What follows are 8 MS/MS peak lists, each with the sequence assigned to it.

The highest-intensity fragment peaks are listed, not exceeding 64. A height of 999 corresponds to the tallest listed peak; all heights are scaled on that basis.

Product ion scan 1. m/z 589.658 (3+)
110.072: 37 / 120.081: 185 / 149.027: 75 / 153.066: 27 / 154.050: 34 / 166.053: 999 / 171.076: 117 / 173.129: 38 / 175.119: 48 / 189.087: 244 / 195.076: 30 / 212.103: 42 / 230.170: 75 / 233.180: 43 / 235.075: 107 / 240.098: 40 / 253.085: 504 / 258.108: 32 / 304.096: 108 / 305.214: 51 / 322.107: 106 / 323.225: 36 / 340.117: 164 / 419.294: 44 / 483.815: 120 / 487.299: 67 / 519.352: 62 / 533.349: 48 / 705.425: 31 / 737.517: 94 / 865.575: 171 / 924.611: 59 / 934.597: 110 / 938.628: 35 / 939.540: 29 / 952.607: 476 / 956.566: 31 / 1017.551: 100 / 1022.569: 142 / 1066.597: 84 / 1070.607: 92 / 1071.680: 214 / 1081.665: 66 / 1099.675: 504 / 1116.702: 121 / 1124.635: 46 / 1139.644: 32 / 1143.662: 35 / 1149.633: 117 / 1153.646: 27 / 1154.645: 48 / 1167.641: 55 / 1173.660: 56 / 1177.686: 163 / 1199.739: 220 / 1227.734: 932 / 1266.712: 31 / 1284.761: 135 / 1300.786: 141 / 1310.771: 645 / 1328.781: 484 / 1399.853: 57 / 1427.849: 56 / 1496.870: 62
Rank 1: (+304.21)-K(+304.21)GASFQTVSSM(+15.99) [high]
Molecular formula: C64[13C]14H129N15[15N]4O24S
Calculated monoisotopic mass: 1765.9530 Da
Explained intensity: 73%
Taxon: Python bivittatus
Fragment ions: 166.053 y1; 253.085 y2; 340.117 y3; 737.517 b1; 865.575 b3; 952.607 b4; 1099.675 b5; 1227.734 b6; 1328.781 b7; 1427.849 b8; 189.087 y2-CH4SO; 235.075 y2-H2O; 322.107 y3-H2O; 934.597 b4-H2O; 1081.665 b5-H2O; 1310.771 b7-H2O; 705.425 b8-H2O^2+; 1496.870 b9-H2O; 924.611 a4; 1071.680 a5; 1199.739 a6; 1300.786 a7; 1399.853 a8; 120.081 imm F; 305.214 whole tag

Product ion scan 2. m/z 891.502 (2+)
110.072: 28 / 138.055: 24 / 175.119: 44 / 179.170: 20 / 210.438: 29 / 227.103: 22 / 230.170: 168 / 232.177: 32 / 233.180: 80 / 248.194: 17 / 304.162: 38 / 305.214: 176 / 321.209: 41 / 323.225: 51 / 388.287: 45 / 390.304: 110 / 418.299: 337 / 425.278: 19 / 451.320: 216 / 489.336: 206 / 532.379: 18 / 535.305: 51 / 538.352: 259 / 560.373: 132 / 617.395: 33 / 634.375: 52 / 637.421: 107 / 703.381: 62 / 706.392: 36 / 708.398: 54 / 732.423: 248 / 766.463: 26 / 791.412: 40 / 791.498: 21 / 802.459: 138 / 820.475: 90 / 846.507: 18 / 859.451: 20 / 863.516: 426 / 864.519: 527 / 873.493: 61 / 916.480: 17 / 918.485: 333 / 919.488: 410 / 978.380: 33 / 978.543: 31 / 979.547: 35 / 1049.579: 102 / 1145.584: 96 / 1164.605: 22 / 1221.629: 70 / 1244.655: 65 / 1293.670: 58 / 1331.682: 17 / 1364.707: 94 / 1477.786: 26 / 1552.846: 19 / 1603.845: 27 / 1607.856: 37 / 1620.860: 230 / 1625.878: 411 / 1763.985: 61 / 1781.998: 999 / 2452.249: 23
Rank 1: (+304.21)-LAAGDADPEVSK(+304.21) via the M+1 peak [high]
Molecular formula: C65[13C]14H131N15[15N]4O26
Calculated monoisotopic mass: 1779.9864 Da
Explained intensity: 52%
Taxon: Python bivittatus
Fragment ions: 451.320 y1; 538.352 y2; 637.421 y3; 766.463 y4; 863.516 y5; 978.543 y6; 1049.579 y7; 1164.605 y8; 1221.629 y9; 418.299 b1; 489.336 b2; 560.373 b3; 617.395 b4; 732.423 b5; 918.485 b7; 390.304 a1; 532.379 a3; 305.214 whole tag; 864.519 y5 iso1; 919.488 b7 iso1; 979.547 y6 iso1

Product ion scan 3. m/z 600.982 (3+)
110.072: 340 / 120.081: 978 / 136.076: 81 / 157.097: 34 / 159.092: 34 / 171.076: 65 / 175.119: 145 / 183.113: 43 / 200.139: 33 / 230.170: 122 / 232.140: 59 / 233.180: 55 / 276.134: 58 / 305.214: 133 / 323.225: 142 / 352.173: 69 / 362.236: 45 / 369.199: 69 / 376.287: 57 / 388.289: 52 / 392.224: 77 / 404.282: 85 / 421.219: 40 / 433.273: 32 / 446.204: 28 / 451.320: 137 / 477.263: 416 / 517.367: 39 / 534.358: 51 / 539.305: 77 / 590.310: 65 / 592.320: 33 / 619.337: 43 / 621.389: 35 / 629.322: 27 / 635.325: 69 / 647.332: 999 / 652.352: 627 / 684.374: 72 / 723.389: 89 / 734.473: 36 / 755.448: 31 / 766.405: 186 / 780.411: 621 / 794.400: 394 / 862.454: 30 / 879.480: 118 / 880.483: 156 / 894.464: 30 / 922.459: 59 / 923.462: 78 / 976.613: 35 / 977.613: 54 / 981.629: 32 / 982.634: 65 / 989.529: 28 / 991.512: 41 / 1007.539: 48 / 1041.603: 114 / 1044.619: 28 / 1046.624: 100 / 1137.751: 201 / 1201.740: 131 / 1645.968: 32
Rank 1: (+304.21)-GDP(+15.99)GFQVGAP(+15.99)GLHGR [fairly high]
Molecular formula: C72[13C]7H122N22[15N]2O24
Calculated monoisotopic mass: 1799.9239 Da
Explained intensity: 72%
Taxon: Python bivittatus
Fragment ions: 175.119 y1; 232.140 y2; 369.199 y3; 539.305 y5; 652.352 y6; 723.389 y7; 780.411 y8; 879.480 y9; 1007.539 y10; 362.236 b1; 477.263 b2; 590.310 b3; 647.332 b4; 794.400 b5; 922.459 b6; 352.173 y3-NH3; 635.325 y6-NH3; 862.454 y9-NH3; 629.322 b4-H2O; 619.337 a4; 766.405 a5; 894.464 a6; 157.097 int VG; 171.076 int P(+15.99)G; 276.134 int FQ; 421.219 int P(+15.99)GLH; 446.204 int P(+15.99)GFQ; 110.072 imm H; 120.081 imm F; 305.214 whole tag

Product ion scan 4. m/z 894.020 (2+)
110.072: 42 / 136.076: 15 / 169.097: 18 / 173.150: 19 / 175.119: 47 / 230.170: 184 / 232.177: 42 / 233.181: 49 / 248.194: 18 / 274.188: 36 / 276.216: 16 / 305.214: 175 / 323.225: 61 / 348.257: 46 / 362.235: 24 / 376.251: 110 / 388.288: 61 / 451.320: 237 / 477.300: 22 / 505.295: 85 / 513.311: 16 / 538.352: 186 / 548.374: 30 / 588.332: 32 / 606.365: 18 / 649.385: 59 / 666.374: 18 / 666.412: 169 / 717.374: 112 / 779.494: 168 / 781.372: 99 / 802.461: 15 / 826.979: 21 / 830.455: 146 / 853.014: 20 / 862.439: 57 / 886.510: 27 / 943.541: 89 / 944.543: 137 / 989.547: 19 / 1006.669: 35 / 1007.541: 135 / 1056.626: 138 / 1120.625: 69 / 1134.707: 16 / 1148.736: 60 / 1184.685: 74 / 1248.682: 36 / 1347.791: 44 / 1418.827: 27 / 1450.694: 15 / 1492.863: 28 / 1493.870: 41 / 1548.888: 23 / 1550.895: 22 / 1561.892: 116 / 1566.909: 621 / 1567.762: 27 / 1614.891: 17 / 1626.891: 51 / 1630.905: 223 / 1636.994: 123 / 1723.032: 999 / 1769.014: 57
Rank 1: (+304.21)-AEM(+15.99)ELLLQSK(+304.21) via the M+1 peak [high]
Molecular formula: C66[13C]14H138N14[15N]4O24S
Calculated monoisotopic mass: 1785.0203 Da
Explained intensity: 41%
Taxon: Python bivittatus
Fragment ions: 451.320 y1; 538.352 y2; 666.412 y3; 779.494 y4; 1134.707 y7; 376.251 b1; 505.295 b2; 781.372 b4; 1007.541 b6; 1120.625 b7; 1248.682 b8; 649.385 y3-NH3; 588.332 b3-CH4SO; 717.374 b4-CH4SO; 830.455 b5-CH4SO; 943.541 b6-CH4SO; 1056.626 b7-CH4SO; 1184.685 b8-CH4SO; 348.257 a1; 477.300 a2; 305.214 whole tag; 944.543 b6-CH4SO iso1

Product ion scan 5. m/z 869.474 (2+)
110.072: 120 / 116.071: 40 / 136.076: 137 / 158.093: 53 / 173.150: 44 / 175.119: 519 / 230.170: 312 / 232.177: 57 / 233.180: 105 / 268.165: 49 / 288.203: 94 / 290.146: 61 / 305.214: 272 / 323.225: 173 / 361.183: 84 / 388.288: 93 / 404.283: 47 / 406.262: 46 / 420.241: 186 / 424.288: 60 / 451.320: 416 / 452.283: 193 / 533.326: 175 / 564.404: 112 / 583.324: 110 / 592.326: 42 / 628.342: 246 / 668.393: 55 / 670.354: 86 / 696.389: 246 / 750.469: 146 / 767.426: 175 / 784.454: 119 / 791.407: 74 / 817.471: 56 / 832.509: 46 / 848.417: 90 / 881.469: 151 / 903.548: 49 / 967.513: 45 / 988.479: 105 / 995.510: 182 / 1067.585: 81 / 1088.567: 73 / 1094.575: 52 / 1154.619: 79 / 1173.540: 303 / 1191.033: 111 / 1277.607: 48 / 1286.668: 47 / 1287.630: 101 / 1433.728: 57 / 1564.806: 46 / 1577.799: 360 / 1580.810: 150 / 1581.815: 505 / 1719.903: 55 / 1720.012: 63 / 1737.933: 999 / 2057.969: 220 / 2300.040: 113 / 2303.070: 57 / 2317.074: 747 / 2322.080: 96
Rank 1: (+304.21)-FMSSTEGEIK(+304.21) via the M+1 peak [high]
Molecular formula: C64[13C]14H127N13[15N]4O24S
Calculated monoisotopic mass: 1735.9312 Da
Explained intensity: 19%
Taxon: Python bivittatus
Fragment ions: 451.320 y1; 564.404 y2; 750.469 y4; 1067.585 y7; 1154.619 y8; 452.283 b1; 583.324 b2; 670.354 b3; 1173.540 b8; 424.288 a1; 305.214 whole tag

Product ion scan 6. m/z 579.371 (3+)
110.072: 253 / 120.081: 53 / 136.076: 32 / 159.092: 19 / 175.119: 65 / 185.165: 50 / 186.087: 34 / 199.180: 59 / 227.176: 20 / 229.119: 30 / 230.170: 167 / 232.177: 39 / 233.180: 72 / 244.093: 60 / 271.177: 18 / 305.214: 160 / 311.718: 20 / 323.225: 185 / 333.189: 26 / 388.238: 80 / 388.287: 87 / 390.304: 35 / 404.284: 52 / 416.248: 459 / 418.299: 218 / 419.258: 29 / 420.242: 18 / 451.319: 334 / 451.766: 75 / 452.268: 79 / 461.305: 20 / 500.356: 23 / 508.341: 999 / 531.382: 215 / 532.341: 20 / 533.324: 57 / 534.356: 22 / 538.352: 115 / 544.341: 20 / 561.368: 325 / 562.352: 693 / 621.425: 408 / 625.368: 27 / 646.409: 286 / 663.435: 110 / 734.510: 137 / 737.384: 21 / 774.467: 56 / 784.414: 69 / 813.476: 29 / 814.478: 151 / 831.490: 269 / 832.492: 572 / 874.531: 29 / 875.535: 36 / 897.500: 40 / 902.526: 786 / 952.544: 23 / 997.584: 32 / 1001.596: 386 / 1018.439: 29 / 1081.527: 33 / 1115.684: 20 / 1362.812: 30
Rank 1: (+304.21)-LLDQGAVLLGK(+304.21) via the M+1 peak [high]
Molecular formula: C67[13C]14H141N15[15N]4O21
Calculated monoisotopic mass: 1734.0901 Da
Explained intensity: 60%
Taxon: Python bivittatus
Fragment ions: 451.319 y1; 508.341 y2; 621.425 y3; 734.510 y4; 418.299 b1; 531.382 b2; 646.409 b3; 774.467 b4; 831.490 b5; 902.526 b6; 1001.596 b7; 813.476 b5-H2O; 390.304 a1; 874.531 a6; 186.087 int QG; 199.180 int LL-CO; 227.176 int LL; 229.119 int LD; 244.093 int DQ; 305.214 whole tag; 814.478 b5-H2O iso1; 832.492 b5 iso1; 875.535 a6 iso1

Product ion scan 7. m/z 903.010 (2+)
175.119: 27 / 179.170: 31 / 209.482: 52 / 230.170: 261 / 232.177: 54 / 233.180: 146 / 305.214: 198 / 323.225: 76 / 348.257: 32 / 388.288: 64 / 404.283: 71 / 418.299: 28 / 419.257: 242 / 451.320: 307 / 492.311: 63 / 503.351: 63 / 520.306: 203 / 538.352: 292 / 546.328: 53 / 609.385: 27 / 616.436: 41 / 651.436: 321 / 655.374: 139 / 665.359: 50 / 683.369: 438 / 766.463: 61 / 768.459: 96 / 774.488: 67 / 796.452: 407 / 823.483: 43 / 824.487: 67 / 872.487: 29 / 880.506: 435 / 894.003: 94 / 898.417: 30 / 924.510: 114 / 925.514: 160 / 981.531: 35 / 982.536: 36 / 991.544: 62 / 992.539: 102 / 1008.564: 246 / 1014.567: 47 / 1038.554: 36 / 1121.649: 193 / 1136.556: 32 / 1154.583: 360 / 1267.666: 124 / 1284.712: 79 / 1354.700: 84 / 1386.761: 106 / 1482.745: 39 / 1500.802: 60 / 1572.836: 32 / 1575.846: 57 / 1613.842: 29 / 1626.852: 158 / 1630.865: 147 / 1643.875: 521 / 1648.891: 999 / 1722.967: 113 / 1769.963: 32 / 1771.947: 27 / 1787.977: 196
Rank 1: (+304.21)-NTYIQGGDISK(+304.21) via the M+1 peak [high]
Molecular formula: C67[13C]14H132N16[15N]4O25
Calculated monoisotopic mass: 1803.0024 Da
Explained intensity: 52%
Taxon: Python bivittatus
Fragment ions: 451.320 y1; 538.352 y2; 651.436 y3; 766.463 y4; 823.483 y5; 880.506 y6; 1008.564 y7; 1121.649 y8; 1284.712 y9; 419.257 b1; 520.306 b2; 683.369 b3; 796.452 b4; 924.510 b5; 981.531 b6; 1038.554 b7; 991.544 y7-NH3; 665.359 b3-H2O; 1136.556 b8-NH3; 492.311 a2; 655.374 a3; 768.459 a4; 894.003 parent-NH3^2+; 305.214 whole tag; 824.487 y5 iso1; 925.514 b5 iso1; 982.536 b6 iso1; 992.539 y7-NH3 iso1

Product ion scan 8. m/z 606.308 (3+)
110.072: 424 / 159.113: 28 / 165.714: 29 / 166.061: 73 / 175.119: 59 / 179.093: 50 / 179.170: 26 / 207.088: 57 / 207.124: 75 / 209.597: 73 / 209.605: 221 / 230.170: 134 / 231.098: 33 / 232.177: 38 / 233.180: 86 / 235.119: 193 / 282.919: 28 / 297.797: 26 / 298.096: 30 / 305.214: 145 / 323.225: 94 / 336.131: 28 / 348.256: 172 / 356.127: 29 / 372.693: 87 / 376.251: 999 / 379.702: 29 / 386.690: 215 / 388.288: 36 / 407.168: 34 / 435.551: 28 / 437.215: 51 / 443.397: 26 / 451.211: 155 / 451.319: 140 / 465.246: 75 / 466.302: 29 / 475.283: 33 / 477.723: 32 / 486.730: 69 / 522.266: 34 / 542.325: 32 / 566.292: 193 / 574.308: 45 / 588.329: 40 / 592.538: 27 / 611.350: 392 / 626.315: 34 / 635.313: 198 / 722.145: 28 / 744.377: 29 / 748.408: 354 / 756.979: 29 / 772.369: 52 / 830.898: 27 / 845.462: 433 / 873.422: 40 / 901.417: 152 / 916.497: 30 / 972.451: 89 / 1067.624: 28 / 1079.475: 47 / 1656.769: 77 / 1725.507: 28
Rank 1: (+304.21)-C(+57.02)TS(-18.01)HEAPHC(+57.02)K(+304.21) [fairly high]
Molecular formula: C64[13C]14H123N19[15N]4O22S2
Calculated monoisotopic mass: 1815.9006 Da
Explained intensity: 56%
Taxon: Python bivittatus
Fragment ions: 451.319 y1; 611.350 y2; 748.408 y3; 845.462 y4; 916.497 y5; 626.315 y8^2+; 465.246 b1; 566.292 b2; 635.313 b3; 772.369 b4; 386.690 b4^2+; 901.417 b5; 451.211 b5^2+; 972.451 b6; 486.730 b6^2+; 477.723 b6-H2O^2+; 744.377 a4; 873.422 a5; 179.093 int S(-18.01)H-CO; 207.088 int S(-18.01)H; 207.124 int PH-CO; 235.119 int PH; 298.096 int HC(+57.02); 336.131 int S(-18.01)HE; 407.168 int S(-18.01)HEA; 110.072 imm H; 305.214 whole tag

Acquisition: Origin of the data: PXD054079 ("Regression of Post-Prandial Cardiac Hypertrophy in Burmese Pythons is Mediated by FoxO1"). Sample source (organism): Python bivittatus. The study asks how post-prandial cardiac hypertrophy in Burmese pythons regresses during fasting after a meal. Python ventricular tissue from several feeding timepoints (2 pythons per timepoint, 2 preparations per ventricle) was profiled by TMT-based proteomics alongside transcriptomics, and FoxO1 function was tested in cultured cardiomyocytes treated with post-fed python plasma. Digestion protease: trypsin. Measured on Q Exactive HF-X. The peak lists were processed by MaxQuant, which moves fragments of known charge to their 1+ m/z.